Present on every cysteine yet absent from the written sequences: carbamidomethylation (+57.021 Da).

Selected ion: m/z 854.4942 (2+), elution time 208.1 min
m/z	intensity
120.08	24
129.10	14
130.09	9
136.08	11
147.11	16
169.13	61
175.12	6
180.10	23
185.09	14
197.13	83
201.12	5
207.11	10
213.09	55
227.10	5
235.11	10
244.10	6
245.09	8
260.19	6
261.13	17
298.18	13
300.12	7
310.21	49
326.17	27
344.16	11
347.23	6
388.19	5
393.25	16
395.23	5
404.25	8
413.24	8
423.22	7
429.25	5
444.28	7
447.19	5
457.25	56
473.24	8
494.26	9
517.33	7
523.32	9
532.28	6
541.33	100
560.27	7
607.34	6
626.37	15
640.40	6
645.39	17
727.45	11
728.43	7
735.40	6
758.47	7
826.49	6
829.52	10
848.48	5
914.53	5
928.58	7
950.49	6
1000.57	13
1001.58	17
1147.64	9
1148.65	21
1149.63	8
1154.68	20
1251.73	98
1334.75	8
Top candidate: PVIM(ox)PPEVAIGALGSIK
Conf.: near certain
Mass error: +5.7 ppm
Backbone bonds with an ion: 13 of 16
From protein: Lipoamide acyltransferase component of branched-chain alpha-keto acid dehydrogenase complex, mitochondrial (DBT, P11182)
Position in protein: 411-427
Organism: Homo sapiens
Stretches of unproven order: P1-V2, P6-E7, G11-A12
Peak identities:
ion	m/z
y(1)-H2O	129.10
y(1)-NH3	130.09
y(1)	147.11
a(2)	169.13
b(2)	197.13
int(SI)	201.12
int(PE)	227.10
int(M(ox)P)	245.09
y(2)	260.19
int(IM(ox))	261.13
b(3)	310.21
int(PEV)	326.17
y(3)	347.23
b(4)-CH4SO	393.25
y(4)	404.25
int(EVAI)	413.24
int(PPEV)	423.22
b(4)	457.25
int(PPEVA)	494.26
y(5)	517.33
y(13) 2+	626.37
y(7)	645.39
y(8)	758.47
y(9)	829.52
y(10)	928.58
b(9)	950.49
y(12)	1154.68
y(13)	1251.73

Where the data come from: The analysed material came from Homo sapiens. The sample: material: cell line; strain: JHOS2. Proteins were proteolysed with trypsin. Fragmentation method: HCD.